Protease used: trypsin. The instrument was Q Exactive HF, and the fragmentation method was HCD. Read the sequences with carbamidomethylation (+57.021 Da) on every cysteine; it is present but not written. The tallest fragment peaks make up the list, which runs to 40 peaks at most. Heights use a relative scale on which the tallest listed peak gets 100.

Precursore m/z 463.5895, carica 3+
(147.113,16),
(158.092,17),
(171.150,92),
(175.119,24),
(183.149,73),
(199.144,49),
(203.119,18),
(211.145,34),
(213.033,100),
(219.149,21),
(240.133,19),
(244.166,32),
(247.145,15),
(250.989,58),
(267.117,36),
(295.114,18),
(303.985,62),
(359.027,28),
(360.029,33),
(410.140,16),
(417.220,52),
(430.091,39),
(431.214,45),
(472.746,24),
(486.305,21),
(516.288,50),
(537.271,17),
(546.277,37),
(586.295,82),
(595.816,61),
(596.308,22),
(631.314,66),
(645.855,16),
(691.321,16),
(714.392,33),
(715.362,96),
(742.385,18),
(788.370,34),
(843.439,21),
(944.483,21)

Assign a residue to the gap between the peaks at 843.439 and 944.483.
A residue mass of 101.048, that of threonine (T), matches the observed gap of 101.044.

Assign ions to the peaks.
a2 171.15
y5 586.30
y10++ 595.82
b2 199.14
y9++ 546.28
y6 714.39
y1 175.12
y8++ 472.75
y8 944.48
y7 843.44
y9-H2O++ 537.27
y1-NH3 158.09

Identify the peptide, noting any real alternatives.
VVVFTEKPDQAR
Confidence in the match: confident, 99%
Alternatives: -